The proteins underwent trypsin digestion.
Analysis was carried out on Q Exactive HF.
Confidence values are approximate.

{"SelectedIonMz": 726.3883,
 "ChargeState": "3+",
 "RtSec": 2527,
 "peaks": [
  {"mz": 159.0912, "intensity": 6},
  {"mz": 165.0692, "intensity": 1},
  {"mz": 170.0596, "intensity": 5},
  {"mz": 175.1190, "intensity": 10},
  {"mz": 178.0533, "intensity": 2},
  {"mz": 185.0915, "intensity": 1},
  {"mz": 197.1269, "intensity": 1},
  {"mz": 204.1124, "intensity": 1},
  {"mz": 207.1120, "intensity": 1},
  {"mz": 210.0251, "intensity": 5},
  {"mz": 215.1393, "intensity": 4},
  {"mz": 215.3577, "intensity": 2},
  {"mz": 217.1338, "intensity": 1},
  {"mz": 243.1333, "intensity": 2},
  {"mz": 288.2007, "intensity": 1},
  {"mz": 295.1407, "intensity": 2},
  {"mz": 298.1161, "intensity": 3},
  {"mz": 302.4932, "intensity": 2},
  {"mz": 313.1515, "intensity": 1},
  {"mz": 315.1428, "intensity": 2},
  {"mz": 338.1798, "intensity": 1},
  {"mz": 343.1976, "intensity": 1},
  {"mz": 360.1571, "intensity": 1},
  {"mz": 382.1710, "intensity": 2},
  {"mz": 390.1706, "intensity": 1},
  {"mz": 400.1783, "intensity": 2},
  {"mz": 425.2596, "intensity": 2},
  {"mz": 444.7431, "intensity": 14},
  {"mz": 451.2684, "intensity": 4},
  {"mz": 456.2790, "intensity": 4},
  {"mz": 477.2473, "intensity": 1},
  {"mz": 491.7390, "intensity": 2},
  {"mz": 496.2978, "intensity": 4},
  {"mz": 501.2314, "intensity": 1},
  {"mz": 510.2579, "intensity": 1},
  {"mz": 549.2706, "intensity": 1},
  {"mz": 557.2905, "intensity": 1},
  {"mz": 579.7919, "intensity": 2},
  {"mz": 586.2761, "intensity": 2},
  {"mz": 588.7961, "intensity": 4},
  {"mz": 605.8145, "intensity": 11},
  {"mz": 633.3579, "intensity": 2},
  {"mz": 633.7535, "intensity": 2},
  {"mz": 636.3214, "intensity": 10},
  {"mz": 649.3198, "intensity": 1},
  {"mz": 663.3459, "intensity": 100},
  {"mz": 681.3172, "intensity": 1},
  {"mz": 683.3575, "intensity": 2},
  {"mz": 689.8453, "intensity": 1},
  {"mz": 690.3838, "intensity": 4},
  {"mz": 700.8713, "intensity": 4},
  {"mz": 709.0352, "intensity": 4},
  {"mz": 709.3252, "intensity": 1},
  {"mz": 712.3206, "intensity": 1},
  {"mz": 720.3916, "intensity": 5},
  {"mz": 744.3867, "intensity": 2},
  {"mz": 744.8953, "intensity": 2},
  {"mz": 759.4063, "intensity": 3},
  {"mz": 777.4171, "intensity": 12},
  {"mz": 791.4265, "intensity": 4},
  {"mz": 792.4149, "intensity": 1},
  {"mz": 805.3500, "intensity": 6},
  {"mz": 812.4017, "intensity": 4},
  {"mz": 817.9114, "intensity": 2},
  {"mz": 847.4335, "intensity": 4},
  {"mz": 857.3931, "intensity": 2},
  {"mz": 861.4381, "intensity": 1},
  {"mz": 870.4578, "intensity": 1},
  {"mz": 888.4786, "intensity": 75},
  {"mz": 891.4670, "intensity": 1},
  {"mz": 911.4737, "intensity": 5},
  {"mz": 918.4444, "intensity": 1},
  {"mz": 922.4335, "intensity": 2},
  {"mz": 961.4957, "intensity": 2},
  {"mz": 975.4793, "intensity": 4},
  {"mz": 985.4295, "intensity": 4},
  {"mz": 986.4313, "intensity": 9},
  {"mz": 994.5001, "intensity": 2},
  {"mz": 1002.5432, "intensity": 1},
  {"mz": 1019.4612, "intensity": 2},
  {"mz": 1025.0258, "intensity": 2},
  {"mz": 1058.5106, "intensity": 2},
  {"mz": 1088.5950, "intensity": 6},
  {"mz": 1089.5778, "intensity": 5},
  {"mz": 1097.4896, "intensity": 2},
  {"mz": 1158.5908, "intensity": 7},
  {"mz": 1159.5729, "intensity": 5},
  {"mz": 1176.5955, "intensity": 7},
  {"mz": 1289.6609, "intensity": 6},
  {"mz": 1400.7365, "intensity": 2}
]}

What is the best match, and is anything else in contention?
KVDLSFSPSQSLPASHAHLR
Assignment confidence: confident
Also possible: none in contention

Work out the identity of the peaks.
175.1190 y1; 288.2007 y2; 425.2596 y3; 496.2978 y4; 633.3579 y5; 720.3916 y6; 791.4265 y7; 888.4786 y8; 444.7431 y8^2+; 1088.5950 y10; 1400.7365 y13; 700.8713 y13^2+; 744.3867 y14^2+; 817.9114 y15^2+; 861.4381 y16^2+; 1025.0258 y19^2+; 343.1976 b3; 456.2790 b4; 690.3838 b6; 777.4171 b7; 961.4957 b9; 1176.5955 b11; 588.7961 b11^2+; 1289.6609 b12; 870.4578 y8-18; 759.4063 b7-18; 1158.5908 b11-18; 1159.5729 b11-17; 579.7919 b11-18^2+; 185.0915 internal SP; 295.1407 internal PSQ-18; 313.1515 internal PSQ; 744.8953 y14^2+ iso1

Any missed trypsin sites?
1: after K1.

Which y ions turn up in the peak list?
y1, y2, y3, y4, y5, y6, y7, y8, y10, y13, y14, y15, y16 and y19.